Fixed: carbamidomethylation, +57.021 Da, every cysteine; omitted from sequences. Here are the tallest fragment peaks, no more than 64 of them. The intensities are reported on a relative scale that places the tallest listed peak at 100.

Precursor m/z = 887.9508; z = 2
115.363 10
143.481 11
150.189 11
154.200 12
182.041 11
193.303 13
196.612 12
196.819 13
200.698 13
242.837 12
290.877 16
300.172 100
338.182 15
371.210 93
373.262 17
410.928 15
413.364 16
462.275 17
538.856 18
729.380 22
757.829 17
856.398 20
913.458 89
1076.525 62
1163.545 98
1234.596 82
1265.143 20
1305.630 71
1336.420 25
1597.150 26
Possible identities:
#1 LWAVAASYGQGGYLYR - 99%
Monoisotopic mass: 1773.8839 Da
Error: +1.8 ppm
Backbone bonds with an ion: 8 of 15
Protein match: RNA polymerase II-associated protein 1 (RPAP1, Q9BWH6)
Organism: Homo sapiens
Precursor neutral mass: 1773.887 Da
Order not shown by the fragments: L1-W2, G9-L14, Y15-R16
Marked peaks:
- b2, 300.172
- y2, 338.182
- b3, 371.210
- y8, 913.458
- y9, 1076.525
- y10, 1163.545
- y11, 1234.596
- y12, 1305.630

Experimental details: Taxon: Homo sapiens. The protease used was trypsin. Fragmented using HCD.